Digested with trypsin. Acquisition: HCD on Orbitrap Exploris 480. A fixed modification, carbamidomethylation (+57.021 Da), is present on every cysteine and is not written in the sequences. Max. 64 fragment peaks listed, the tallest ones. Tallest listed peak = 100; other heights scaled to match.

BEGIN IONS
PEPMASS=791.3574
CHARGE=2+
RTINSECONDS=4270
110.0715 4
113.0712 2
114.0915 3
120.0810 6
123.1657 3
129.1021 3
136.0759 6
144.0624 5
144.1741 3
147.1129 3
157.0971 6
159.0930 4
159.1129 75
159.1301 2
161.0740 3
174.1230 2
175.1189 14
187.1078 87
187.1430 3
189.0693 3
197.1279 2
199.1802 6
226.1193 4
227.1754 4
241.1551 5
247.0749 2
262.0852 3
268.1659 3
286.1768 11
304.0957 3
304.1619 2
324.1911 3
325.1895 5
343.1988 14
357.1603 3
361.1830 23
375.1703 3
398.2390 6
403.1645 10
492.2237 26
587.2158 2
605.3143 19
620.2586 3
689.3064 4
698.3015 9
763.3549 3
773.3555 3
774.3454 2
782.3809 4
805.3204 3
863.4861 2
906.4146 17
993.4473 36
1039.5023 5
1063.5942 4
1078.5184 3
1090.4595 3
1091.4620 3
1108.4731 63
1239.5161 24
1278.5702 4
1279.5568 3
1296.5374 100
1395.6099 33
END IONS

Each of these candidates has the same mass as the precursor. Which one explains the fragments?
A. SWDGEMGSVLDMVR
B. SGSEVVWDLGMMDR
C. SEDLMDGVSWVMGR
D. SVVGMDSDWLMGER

SVVGMDSDWLMGER, listed as D. Totals of matched b and y ions: 1 for A, 1 for B, 1 for C and 16 for D.

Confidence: firm
What each peak is:
y11+ 1296.5374
b2+ 187.1078
a2+ 159.1129
y9+ 1108.4731
y8+ 993.4473
y12+ 1395.6099
y4+ 492.2237
y10+ 1239.5161
y3+ 361.1830
y5+ 605.3143
y7+ 906.4146
y1+ 175.1189
b4+ 343.1988
b3+ 286.1768
VGMD internal 403.1645
y12++ 698.3015
VG internal 157.0971
b4-H2O+ 325.1895
W immonium 159.0930
y12-H2O++ 689.3064
GM internal 189.0693
VG-CO internal 129.1021
y9-H2O+ isotope 1091.4620
GMD internal 304.0957
b3-H2O+ 268.1659
GM-CO internal 161.0740
y9-H2O+ 1090.4595
y10++ 620.2586
MD internal 247.0749
y2+ 304.1619